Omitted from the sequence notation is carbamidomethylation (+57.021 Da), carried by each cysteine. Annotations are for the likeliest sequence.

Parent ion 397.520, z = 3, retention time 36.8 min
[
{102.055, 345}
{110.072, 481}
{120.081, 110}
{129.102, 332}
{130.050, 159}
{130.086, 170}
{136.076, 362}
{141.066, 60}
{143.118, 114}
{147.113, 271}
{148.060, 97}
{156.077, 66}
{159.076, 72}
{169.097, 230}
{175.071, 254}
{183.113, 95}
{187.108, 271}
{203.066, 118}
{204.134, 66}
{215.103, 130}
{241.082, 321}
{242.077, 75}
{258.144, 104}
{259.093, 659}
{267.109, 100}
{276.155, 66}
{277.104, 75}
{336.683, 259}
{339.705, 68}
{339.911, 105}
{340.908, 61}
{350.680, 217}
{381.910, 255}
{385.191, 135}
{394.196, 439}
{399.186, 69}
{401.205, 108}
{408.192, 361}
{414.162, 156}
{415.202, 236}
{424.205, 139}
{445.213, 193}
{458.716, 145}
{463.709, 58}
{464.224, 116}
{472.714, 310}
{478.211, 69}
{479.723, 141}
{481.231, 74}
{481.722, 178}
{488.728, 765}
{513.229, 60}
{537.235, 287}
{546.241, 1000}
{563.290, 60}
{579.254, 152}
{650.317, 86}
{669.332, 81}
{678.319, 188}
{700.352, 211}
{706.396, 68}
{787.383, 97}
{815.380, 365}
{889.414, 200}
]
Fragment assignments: immonium E 102.06 | immonium H 110.07 | y(1)-H2O+ 130.05 | immonium Y 136.08 | y(1)+ 148.06 | int(DS-CO) 175.07 | a(2)+ 187.11 | int(DS) 203.07 | b(2)+ 215.10 | y(2)-H2O+ 259.09 | int(HE) 267.11 | y(2)+ 277.10 | y(6)-NH3++ 408.19 | y(3)+ 414.16 | y(7)++ 445.21 | int(SGYR) 464.22 | y(8)-H2O++ 479.72 | y(8)++ 488.73 | y(4)+ 513.23 | y(9)-H2O++ 537.24 | y(9)++ 546.24 | y(5)+ 669.33 | b(6)+ 678.32 | y(7)+ 889.41
Peptide: VDSGYRVHEE (very strong, 99%)
Chemical formula: C50H75N15O19
Monoisotopic mass: 1189.5364 Da
Intensity explained: 52%
Cleavages seen: 8 of 9
Protein's organism: Homo sapiens
Residues whose order the peaks leave open: G4-Y5

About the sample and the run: Source species: Homo sapiens. Conditions of this sample: material: colorectal tissue, microdissected cells (FFPE); clinical group: adenoma. Fragment ions were generated by HCD.